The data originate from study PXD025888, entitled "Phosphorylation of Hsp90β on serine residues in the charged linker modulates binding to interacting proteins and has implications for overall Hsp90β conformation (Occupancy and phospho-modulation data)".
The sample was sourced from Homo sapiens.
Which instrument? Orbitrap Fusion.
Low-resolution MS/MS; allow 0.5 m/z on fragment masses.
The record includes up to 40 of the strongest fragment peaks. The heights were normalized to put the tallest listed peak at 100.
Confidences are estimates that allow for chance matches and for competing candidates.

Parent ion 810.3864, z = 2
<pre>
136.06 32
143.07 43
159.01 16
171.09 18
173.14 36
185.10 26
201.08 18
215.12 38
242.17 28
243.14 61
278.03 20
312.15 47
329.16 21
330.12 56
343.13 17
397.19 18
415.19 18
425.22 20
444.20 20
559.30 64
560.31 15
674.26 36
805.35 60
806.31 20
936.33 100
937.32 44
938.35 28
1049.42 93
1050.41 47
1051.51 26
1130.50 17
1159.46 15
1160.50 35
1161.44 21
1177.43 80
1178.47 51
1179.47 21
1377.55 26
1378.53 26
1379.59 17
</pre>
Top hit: IESIQLMMDSETGR(+10) (confidence 0.99)
Molecular formula: C59[13C]6H112N14[15N]4O25S2
Error: +0.8 ppm
Intensity explained: 74%
From protein: RNA-binding protein 39 (RBM39, Q14498)
Organism: Homo sapiens
Observed mass: 1618.758 Da
Stretches of unproven order: I1-E2, S10-E11
Peak assignments: 185.10 y1, 215.12 a2, 242.17 y2, 243.14 b2, 312.15 b3-H2O, 330.12 b3, 343.13 y3, 415.19 a4, 425.22 b4-H2O, 559.30 y5, 560.31 y5 13C, 674.26 y6, 805.35 y7, 806.31 y7 13C, 936.33 y8, 937.32 y8 13C, 1049.42 y9, 1050.41 y9 13C, 1130.50 b10-H2O, 1159.46 y10-H2O, 1160.50 y10-NH3, 1161.44 y10-NH3 13C, 1177.43 y10, 1178.47 y10 13C, 1377.55 y12